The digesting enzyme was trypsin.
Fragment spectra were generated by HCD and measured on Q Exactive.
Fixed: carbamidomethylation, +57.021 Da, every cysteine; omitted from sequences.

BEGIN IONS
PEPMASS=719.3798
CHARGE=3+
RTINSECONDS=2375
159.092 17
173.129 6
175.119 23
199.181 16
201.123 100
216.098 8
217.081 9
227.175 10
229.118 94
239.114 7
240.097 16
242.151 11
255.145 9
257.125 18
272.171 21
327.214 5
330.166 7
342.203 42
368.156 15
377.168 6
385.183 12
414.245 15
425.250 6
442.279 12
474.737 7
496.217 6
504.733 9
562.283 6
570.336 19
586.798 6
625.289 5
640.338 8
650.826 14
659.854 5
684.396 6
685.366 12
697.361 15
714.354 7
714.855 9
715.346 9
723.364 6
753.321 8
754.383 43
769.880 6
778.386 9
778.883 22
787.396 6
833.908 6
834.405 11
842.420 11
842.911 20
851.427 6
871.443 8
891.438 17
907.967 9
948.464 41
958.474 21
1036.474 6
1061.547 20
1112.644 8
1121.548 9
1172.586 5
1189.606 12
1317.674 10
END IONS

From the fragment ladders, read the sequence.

Since the precursor at m/z 719.3798 has charge 3+, its neutral mass is 2155.118 Da.

y ions, from the C-terminus, starting at water plus a proton (19.018):
y1 175.119: +156.101 = R
y2 272.171: +97.052 = P
y4 414.245: +142.074 = maybe A + A
y6 640.338: +226.093 = a gap consistent with E + P
y7 697.361: +57.023 = G
y8 754.383: +57.022 = G
y9 891.438: +137.055 = H
y10 948.464: +57.026 = G
y11 1061.547: +113.083 = L/I
y12 1189.606: +128.059 = Q
y13 1317.674: +128.068 = Q
Whole peptide (MH+) minus the last y ion: 838.45 = residues left unassigned

b ladder from the N-terminus, baseline proton = 1.007:
b2 229.118: +228.111 = a gap consistent with D + L/I, or E + V, or M + P
b3 342.203: +113.085 = L/I

Across the two ladders, b 342.203 to the complement of y 1317.674: 497.26 = residues left unassigned

These singly charged ions give only part of the sequence: <228.111>L<497.26>QQLGHGG<226.093><142.074>PR. Leu and Ile weigh the same, so both are written L.

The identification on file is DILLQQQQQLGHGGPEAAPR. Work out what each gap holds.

Gap 228.111 -> DI (228.111)
Gap 497.26 -> LQQQ (497.260)
Gap 226.093 -> PE (226.095)
Gap 142.074 -> AA (142.074)
The peptide's calculated mass is 2155.113 Da.

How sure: 99%
Identified fragments: y1+ (175.119); int(IL-CO) (199.181); a2+ (201.123); int(IL) (227.175); b2+ (229.118); int(LQ) (242.151); y2-NH3+ (255.145); int(QQ) (257.125); y2+ (272.171); b3+ (342.203); int(QQQ) (385.183); y4+ (414.245); y10++ (474.737); y12-NH3++ (586.798); y6+ (640.338); y13-NH3++ (650.826); y7+ (697.361); y14-H2O++ (714.354); y14-NH3++ (714.855); y14++ (723.364); y8+ (754.383); y15-H2O++ (778.386); y15-NH3++ (778.883); y15++ (787.396); y16-H2O++ (842.420); y16-NH3++ (842.911); y16++ (851.427); y9+ (891.438); y17++ (907.967); y10+ (948.464); y11+ (1061.547); y12-NH3+ (1172.586); y12+ (1189.606); y13+ (1317.674)